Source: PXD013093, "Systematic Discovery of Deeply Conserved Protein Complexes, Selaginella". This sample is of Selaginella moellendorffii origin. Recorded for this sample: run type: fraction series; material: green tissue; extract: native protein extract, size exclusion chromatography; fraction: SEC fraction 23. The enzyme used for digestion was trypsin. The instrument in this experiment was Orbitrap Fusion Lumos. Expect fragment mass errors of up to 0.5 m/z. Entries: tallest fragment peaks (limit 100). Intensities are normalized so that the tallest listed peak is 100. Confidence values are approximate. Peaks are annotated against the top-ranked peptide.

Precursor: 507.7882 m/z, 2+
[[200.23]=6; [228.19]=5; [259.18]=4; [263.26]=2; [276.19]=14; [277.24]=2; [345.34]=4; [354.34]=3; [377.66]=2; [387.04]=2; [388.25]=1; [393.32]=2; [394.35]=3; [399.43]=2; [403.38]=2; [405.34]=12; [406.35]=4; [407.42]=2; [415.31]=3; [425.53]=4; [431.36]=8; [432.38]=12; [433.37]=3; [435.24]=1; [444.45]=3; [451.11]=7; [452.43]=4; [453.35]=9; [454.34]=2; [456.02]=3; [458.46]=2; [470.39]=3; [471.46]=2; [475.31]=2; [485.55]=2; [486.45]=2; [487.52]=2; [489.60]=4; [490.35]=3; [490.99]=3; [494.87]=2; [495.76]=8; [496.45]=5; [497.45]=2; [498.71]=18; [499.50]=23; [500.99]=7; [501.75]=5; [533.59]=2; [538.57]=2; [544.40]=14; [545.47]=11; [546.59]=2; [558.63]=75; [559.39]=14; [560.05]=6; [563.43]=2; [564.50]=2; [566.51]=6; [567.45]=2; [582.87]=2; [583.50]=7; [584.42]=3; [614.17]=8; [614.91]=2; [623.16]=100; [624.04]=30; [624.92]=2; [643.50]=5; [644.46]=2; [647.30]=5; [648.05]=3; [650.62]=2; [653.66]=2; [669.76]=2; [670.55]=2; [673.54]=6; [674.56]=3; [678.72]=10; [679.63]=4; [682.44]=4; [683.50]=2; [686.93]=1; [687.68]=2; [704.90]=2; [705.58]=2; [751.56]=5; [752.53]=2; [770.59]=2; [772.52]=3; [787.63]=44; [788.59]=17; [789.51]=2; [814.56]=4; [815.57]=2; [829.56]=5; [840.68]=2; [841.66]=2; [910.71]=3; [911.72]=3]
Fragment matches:
- y(3), 345.34
- y(4), 432.38
- y(5), 545.47
- y(6), 673.54
- y(7), 787.63
- b(2), 228.19
- b(4), 470.39
- b(5), 583.50
- b(6), 670.55
- b(8), 840.68
- y(4)-NH3, 415.31
- b(4)-H2O, 452.43
- b(4)-NH3, 453.35
- a(2), 200.23
- p-H2O(2+), 498.71
- y(4) M+1, 433.37
- b(4)-NH3 M+1, 454.34
- y(5) M+1, 546.59
- b(5) M+1, 584.42
- y(6) M+1, 674.56
- y(7) M+1, 788.59
Rank 1: NINQISGLR (near certain, 99%)
Molecular formula: C42H75N15O14; Monoisotopic mass: 1013.5618 Da; Precursor error: +0.1 ppm; Matched intensity: 25%; Bonds covered: 6 of 8; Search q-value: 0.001; Residues the ladder does not order: N1-I2, G7-L8